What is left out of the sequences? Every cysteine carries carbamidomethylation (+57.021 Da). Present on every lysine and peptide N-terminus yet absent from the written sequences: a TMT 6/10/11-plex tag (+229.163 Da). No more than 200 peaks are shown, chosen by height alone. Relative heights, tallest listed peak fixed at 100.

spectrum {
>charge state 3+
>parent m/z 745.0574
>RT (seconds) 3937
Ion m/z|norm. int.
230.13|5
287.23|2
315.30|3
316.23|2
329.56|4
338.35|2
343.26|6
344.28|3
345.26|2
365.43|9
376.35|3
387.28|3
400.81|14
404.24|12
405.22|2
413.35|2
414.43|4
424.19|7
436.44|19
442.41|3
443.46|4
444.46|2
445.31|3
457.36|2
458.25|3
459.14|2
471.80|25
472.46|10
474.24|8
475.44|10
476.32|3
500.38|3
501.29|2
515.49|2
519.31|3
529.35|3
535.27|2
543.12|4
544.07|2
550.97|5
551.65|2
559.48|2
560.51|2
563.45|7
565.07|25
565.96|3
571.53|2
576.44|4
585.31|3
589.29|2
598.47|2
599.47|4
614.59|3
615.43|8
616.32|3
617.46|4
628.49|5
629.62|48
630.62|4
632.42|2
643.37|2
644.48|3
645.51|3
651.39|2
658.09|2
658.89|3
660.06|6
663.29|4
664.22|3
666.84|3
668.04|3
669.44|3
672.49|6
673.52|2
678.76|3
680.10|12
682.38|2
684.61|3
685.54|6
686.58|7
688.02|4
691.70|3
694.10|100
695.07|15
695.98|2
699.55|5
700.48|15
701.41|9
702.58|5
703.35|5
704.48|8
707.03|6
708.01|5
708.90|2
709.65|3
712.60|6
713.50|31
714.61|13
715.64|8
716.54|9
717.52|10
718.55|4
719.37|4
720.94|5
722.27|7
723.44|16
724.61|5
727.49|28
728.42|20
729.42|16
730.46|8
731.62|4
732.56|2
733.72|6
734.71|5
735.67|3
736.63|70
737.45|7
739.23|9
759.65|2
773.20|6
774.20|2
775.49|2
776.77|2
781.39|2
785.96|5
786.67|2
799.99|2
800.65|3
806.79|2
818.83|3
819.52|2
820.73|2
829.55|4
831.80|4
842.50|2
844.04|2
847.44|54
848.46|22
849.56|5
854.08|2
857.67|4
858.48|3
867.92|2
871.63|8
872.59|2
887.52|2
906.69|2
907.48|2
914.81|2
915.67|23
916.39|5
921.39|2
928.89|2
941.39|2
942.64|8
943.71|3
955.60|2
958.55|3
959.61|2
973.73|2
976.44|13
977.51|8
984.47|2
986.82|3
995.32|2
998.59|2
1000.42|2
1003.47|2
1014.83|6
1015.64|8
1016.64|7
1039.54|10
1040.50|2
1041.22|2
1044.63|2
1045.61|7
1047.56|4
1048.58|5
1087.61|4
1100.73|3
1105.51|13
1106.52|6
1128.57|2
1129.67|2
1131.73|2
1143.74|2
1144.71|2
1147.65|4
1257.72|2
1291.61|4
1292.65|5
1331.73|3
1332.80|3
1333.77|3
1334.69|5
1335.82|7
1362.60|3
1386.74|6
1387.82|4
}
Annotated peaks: 404.24 = y4; 519.31 = y5; 663.29 = y7; 847.44 = y9; 976.44 = y10; 1105.51 = y11; 1291.61 = y12; 1362.60 = y13; 717.52 = y14 2+; 365.43 = b3 2+; 800.65 = b4; 400.81 = b4 2+; 871.63 = b5; 436.44 = b5 2+; 942.64 = b6; 471.80 = b6 2+; 565.07 = b7 2+; 1257.72 = b8; 629.62 = b8 2+; 1386.74 = b9; 694.10 = b9 2+; 915.67 = b14 2+; 739.23 = precursor-H2O 3+; 405.22 = y4 isotope; 848.46 = y9 isotope; 872.59 = b5 isotope; 943.71 = b6 isotope; 977.51 = y10 isotope; 1106.52 = y11 isotope; 1387.82 = b9 isotope
Assignment: KAAAAAWEEPSSGN(deam)GTAR
Match probability: 98%
Monoisotopic mass: 2232.1541 Da | Error: -1.6 ppm | Share of listed intensity explained: 36% | Cleavages seen: 10 of 17 | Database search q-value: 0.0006 | Taxon: Homo sapiens | Observed mass: 2232.150 Da | Residues the ladder does not order: K1-A3, P10-S11, S12-G13, G15-R18

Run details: The sample comes from Homo sapiens. The proteins underwent trypsin digestion. How were the spectra acquired? On Orbitrap Fusion Lumos, using CID. Fragment tolerance: 0.5 m/z.